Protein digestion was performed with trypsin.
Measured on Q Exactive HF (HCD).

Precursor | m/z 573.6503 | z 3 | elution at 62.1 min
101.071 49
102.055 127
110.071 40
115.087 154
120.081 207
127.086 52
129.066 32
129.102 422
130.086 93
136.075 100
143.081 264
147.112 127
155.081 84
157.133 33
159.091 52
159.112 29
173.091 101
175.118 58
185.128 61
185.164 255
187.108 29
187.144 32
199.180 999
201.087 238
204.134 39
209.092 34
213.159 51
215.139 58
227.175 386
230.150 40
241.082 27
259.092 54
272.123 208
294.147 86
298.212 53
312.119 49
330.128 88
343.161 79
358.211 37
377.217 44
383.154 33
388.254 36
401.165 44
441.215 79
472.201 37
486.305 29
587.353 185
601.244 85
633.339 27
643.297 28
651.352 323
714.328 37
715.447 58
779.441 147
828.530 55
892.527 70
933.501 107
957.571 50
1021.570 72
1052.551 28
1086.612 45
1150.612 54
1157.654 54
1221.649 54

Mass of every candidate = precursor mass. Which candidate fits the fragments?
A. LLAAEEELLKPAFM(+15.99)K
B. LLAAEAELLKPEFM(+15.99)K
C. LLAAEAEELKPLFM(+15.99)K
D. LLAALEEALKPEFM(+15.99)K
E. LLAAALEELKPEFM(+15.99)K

Answer: C
The counts of b and y ions that match are 6 for A, 8 for B, 11 for C, 5 for D and 5 for E.

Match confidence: almost certain, 99%
Annotated peaks:
immonium E: 102.055
internal AA-CO: 115.087
immonium F: 120.081
y1-H2O: 129.102
y1-NH3: 130.086
internal AA: 143.081
y1: 147.112
internal LA-CO: 157.133
internal AE-CO: 173.091
internal LA: 185.128
a2: 199.180
internal AE: 201.087
b2: 227.175
y2-CH4SO: 230.150
internal EE-H2O: 241.082
internal EE: 259.092
internal AAE: 272.123
y2: 294.147
b3: 298.212
internal EAE-H2O: 312.119
internal EAE: 330.128
internal AAEA: 343.161
internal PLF: 358.211
y3-CH4SO: 377.217
internal AEAE: 401.165
y3: 441.215
internal KPLF: 486.305
y5-CH4SO: 587.353
y5: 651.352
y6-CH4SO: 715.447
y6: 779.441
y7-CH4SO: 828.530
y7: 892.527
y8-CH4SO: 957.571
y8: 1021.570
y9-CH4SO: 1086.612
y9: 1150.612
y10-CH4SO: 1157.654
y10: 1221.649